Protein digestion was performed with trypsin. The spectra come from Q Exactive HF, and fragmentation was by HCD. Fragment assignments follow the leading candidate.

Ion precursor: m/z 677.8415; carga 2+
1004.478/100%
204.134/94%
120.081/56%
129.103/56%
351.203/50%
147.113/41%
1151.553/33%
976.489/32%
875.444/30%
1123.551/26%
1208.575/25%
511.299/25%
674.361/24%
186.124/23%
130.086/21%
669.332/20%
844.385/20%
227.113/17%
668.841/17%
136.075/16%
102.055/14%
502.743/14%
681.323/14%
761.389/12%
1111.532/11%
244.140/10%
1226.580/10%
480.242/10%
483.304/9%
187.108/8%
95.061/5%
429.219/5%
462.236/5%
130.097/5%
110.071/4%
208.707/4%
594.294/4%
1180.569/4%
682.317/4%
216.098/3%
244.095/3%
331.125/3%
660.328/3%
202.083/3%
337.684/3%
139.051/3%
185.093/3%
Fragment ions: 147.113 [y1 +K], 204.134 [y2 +G], 351.203 [y3 +F], 480.242 [y4 +E], 594.294 [y5 +N], 681.323 [y6 +S], 844.385 [y7 +Y], 1111.532 [y10 +GPI], 244.140 [b2 +SR], 511.299 [b5 +GPI], 674.361 [b6 +Y], 337.684 [b6^2+], 761.389 [b7 +S], 875.444 [b8 +N], 1004.478 [b9 +E], 502.743 [b9^2+], 1151.553 [b10 +F], 1208.575 [b11 +G], 129.103 [y1-H2O], 130.086 [y1-NH3], 186.124 [y2-H2O], 187.108 [y2-NH3], 462.236 [y4-H2O], 227.113 [b2-NH3], 429.219 [b8-H2O^2+], 483.304 [a5], 976.489 [a9], 1123.551 [a10], 1180.569 [a11], 668.841 [prec-H2O^2+], 669.332 [prec-NH3^2+], 202.083 [internal SN], 216.098 [internal NE-CO], 244.095 [internal NE], 331.125 [internal SNE], 102.055 [immonium E], 120.081 [immonium F], 136.075 [immonium Y]
Match: SRGPIYSNEFGK
P(correct): 0.99
Also possible: none found
Modified residues: none
Mass error: +0.5 ppm
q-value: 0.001
Order not fixed by the main ion series: S1-R2, G3-I5